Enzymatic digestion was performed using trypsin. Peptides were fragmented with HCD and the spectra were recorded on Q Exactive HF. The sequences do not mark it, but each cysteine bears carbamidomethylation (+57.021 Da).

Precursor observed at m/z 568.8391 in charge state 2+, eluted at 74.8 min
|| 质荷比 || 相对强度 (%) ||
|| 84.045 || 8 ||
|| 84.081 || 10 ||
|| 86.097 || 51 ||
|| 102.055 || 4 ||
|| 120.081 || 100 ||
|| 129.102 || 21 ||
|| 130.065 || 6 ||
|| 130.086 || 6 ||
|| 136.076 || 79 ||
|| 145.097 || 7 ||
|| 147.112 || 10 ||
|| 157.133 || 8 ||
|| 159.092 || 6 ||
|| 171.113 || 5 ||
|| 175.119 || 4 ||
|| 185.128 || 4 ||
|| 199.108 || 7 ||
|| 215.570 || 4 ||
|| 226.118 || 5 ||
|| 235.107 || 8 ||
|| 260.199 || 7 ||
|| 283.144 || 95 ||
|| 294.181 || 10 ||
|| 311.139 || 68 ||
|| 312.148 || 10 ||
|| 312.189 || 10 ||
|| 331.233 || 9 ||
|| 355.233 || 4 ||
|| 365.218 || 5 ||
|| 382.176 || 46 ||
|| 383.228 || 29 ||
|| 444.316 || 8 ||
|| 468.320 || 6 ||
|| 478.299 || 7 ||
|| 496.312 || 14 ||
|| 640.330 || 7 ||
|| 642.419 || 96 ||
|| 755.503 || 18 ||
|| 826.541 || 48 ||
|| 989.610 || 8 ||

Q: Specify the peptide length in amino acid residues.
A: The peptide has 10 residues.

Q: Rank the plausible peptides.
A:
- FYAIPTLALK	0.99

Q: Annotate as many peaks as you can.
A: y1 +K 147.112; y2 +L 260.199; y3 +A 331.233; y4 +L 444.316; y6 +PT 642.419; y7 +I 755.503; y8 +A 826.541; y9 +Y 989.610; b2 +FY 311.139; b3 +A 382.176; y1-H2O 129.102; y1-NH3 130.086; a2 283.144; internal AI-CO 157.133; internal PT-CO 171.113; internal AI 185.128; internal PT 199.108; internal YA 235.107; internal IPT-H2O 294.181; internal IPT 312.189; internal AIPT 383.228; internal PTLAL 496.312; imm. K-NH3 84.081; imm. L/I 86.097; imm. F 120.081; imm. Y 136.076

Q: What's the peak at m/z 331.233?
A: The ion at m/z 331.233 is y3, corresponding to the last 3 residues (ALK), charge 1+.

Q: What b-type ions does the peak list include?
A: b2 and b3.

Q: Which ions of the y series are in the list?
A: y1, y2, y3, y4, y6, y7, y8 and y9.